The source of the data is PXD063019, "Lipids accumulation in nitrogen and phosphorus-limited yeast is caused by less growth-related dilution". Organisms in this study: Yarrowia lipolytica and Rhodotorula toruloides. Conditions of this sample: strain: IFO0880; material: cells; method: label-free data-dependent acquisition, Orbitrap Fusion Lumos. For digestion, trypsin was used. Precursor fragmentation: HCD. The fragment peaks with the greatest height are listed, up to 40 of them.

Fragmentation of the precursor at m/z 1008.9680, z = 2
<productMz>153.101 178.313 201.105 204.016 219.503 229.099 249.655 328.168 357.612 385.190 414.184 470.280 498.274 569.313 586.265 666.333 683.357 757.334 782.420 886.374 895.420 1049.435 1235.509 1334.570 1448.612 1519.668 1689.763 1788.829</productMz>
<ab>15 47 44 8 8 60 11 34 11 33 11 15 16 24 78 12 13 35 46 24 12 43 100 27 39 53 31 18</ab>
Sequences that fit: {"PMVGIANVWYEGNPC[Nethylmaleimide]NK": "99%"}
Modifications: N-ethylmaleimide on C15; Molecular formula: C90H133N23O26S2; Error: -0.9 ppm; Matched intensity: 86%; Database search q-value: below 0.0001; Order taken from the database: P1-M2, G12-N13, P14-K17
Ions assigned:
201.105  a2
229.099  b2
328.168  b3
385.190  b4
470.280  a5
498.274  b5
569.313  b6
586.265  y4
666.333  b7-NH3
683.357  b7
757.334  y6
782.420  b8
886.374  y7
1049.435  y8
1235.509  y9
1334.570  y10
1448.612  y11
1519.668  y12
1689.763  y14
1788.829  y15